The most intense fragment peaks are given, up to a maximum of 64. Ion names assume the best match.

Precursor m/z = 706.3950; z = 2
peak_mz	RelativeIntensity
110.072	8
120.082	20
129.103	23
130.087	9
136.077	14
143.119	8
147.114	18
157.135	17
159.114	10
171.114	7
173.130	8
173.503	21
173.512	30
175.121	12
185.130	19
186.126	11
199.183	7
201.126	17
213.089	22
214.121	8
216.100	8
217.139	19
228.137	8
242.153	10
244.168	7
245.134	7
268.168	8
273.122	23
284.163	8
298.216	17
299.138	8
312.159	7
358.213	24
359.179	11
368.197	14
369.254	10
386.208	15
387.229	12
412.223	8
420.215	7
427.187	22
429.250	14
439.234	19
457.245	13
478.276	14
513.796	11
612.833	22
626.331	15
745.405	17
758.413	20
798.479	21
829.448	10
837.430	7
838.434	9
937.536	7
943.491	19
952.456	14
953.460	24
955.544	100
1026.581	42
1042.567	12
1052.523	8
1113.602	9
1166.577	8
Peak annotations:
- 147.114: y1
- 745.405: y7
- 955.544: y9
- 478.276: y9²⁺
- 1026.581: y10
- 513.796: y10²⁺
- 216.100: b3
- 273.122: b4
- 386.208: b5
- 457.245: b6
- 129.103: y1-H2O
- 130.087: y1-NH3
- 937.536: y9-H2O
- 368.197: b5-H2O
- 439.234: b6-H2O
- 358.213: a5
- 429.250: a6
- 242.153: int. AGL
- 268.168: int. PLG
- 110.072: imm H
- 120.082: imm F
Best match: SGAGLAPLGFSHGLK
Chance of being right: 90%
Mods: none
Formula: C64H102N18O18
Calculated mass: 1410.7619 Da
Precursor error: +9.6 ppm
Intensity explained: 42%
Cleavages seen: 6 of 14
Protein's organism: Saccharomyces cerevisiae
Precursor neutral mass: 1410.775 Da
Stretches of unproven order: S1-A3, P7-L8, G9-L14

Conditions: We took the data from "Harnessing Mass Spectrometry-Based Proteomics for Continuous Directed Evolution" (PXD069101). This one is from Saccharomyces cerevisiae. Conditions of this sample: method: nano C18 LC, Orbitrap Fusion DDA, label-free. The digestion used trypsin. Note that fragmentation was by HCD.